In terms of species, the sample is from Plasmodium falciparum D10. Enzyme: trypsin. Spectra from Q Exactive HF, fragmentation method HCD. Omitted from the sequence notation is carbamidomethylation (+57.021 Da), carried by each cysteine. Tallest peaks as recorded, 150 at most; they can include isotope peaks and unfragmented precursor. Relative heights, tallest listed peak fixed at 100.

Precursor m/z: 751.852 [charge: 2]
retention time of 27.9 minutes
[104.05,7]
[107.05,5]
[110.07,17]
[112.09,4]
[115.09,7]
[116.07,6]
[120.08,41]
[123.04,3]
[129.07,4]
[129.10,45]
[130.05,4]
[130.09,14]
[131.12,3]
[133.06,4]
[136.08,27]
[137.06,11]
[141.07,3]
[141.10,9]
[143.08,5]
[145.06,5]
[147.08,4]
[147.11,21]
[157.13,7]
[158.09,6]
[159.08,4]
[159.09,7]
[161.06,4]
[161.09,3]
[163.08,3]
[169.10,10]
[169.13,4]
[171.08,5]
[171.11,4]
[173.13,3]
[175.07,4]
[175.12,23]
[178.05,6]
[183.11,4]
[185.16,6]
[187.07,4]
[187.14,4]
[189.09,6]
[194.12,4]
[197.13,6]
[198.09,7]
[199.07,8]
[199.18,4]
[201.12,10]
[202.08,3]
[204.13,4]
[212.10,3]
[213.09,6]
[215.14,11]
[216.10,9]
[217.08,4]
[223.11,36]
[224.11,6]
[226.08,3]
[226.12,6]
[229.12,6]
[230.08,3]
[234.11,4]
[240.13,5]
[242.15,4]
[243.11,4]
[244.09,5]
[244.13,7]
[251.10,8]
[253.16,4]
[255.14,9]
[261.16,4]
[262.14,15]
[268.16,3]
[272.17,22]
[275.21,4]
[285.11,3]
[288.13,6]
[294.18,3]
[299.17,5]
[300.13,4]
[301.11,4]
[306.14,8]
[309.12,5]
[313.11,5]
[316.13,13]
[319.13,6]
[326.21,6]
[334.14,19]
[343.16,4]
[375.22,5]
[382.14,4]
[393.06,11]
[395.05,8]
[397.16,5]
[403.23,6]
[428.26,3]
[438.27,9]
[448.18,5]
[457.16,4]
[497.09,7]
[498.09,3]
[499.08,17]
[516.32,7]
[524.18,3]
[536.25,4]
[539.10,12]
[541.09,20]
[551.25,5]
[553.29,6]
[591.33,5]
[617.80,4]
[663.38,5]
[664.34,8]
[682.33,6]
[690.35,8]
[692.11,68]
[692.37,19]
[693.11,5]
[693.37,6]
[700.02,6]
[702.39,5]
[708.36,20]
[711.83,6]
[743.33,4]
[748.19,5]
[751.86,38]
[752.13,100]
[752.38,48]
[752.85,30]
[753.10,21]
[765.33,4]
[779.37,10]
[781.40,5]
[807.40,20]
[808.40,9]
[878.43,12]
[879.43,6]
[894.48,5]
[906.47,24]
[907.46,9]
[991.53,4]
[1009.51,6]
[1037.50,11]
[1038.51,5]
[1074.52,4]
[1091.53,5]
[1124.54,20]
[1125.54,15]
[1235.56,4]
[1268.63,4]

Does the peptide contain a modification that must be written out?
Nope.

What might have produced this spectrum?
#1 SYQSMVDTYGVPR, 0.99

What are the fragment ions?
223.11 (a2+); 136.08 (immonium Y); 906.47 (y8+); 175.12 (y1+); 272.17 (y2+); 1124.54 (y10+); 807.40 (y7+); 692.37 (y6+); 1125.54 (y10+ isotope); 1037.50 (y9+); 808.40 (y7+ isotope); 907.46 (y8+ isotope); 255.14 (y2-NH3+); 251.10 (b2+); 104.05 (immonium M); 693.37 (y6+ isotope); 224.11 (a2+ isotope); 158.09 (y1-NH3+); 448.18 (b4-H2O+); 591.33 (y5+); 1038.51 (y9+ isotope); 112.09 (immonium R-NH3); 1235.56 (y11-NH3+); 743.33 (precursor-NH3++); 617.80 (y11-H2O++); 428.26 (y4+)

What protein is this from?
V-type proton ATPase subunit a, putative (PF3D7_0806800, Q8IAQ8), residues 458 to 470.